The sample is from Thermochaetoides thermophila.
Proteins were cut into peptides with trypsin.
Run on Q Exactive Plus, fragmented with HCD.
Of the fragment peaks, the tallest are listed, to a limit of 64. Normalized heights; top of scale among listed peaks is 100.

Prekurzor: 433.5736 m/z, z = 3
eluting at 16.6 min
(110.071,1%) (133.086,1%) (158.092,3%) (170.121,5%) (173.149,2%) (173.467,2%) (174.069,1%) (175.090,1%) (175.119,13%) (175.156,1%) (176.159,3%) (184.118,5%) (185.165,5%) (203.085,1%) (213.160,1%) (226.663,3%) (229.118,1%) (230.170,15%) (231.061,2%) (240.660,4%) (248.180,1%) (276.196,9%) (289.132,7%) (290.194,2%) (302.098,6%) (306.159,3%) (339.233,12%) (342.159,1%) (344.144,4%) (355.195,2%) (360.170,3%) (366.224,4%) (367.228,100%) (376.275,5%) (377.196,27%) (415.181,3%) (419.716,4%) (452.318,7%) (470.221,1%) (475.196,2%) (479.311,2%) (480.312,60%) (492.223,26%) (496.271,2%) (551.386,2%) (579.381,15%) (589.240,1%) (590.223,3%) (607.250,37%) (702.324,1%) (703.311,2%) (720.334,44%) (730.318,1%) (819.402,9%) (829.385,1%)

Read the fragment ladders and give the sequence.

Precursor: m/z 433.5736; charge: 3+; neutral mass: 1297.699 Da.

y ions in order from the C-terminus, measured from water plus a proton (19.018):
y1 175.119: +156.101 = R
y2 306.159: +131.040 = M
y3 377.196: +71.037 = A
y4 492.223: +115.027 = D
y5 607.250: +115.027 = D
y6 720.334: +113.084 = L/I
y7 819.402: +99.068 = V
Delta (MH+ - last y): 479.30 = a gap that fits H + L/I, after taking off the terminal +229.16 (order open)

The b series is read from the N-terminus and starts from a proton (1.007):
b1 367.228: +366.221 = H with the terminal +229.16
b2 480.312: +113.084 = L/I
b3 579.381: +99.069 = V

Answer: the peptide is (tmt)-HIVLDDAMR, with calculated mass 1297.702 Da. The ladders do not distinguish L from I.

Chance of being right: 0.99
Annotation:
m/z 175.119: y1 +R
m/z 306.159: y2 +M
m/z 377.196: y3 +A
m/z 492.223: y4 +D
m/z 607.250: y5 +D
m/z 720.334: y6 +L
m/z 819.402: y7 +V
m/z 367.228: b1 +(tmt)-H
m/z 184.118: b1(2+)
m/z 480.312: b2 +I
m/z 240.660: b2(2+)
m/z 579.381: b3 +V
m/z 290.194: b3(2+)
m/z 158.092: y1-NH3
m/z 289.132: y2-NH3
m/z 360.170: y3-NH3
m/z 475.196: y4-NH3
m/z 589.240: y5-H2O
m/z 590.223: y5-NH3
m/z 702.324: y6-H2O
m/z 703.311: y6-NH3
m/z 339.233: a1
m/z 452.318: a2
m/z 551.386: a3
m/z 175.090: internal AM-CO
m/z 185.165: internal IV-CO
m/z 203.085: internal AM
m/z 213.160: internal IV
m/z 229.118: internal LD
m/z 231.061: internal DD
m/z 302.098: internal DDA
m/z 344.144: internal LDD
m/z 415.181: internal LDDA
m/z 110.071: H immonium
m/z 230.170: intact tag